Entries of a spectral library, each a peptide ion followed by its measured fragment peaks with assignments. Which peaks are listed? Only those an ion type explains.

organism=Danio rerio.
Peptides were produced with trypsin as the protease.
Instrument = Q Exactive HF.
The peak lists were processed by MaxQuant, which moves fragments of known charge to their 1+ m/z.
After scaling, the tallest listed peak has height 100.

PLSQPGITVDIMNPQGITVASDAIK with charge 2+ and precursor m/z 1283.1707
183.149 11 a(2)
211.144 15 b(2)
268.167 4 internal-PGI
298.178 8 b(3)
331.235 4 y(3)
398.240 5 a(4)
408.225 15 b(4)-H2O
426.236 33 b(4)
446.263 6 y(4)
468.285 6 internal-PGITV
533.293 13 y(5)
583.310 7 internal-PGITVD
604.330 24 y(6)
665.397 5 a(7)
675.374 4 b(7)-H2O
693.389 21 b(7)
804.448 33 y(8)
974.542 15 y(10)
1008.525 10 b(10)
1199.662 100 y(12)
1235.640 5 b(12)-NH3
1252.655 5 b(12)
1274.173 7 precursor-H2O++
1313.694 53 y(13)
1349.684 4 b(13)-NH3
1366.693 12 b(13)
1444.753 24 y(14)
1557.816 15 y(15)
1672.850 44 y(16)
1771.896 14 y(17)
1872.977 33 y(18)
2140.134 32 y(21)
Match confidence: highly likely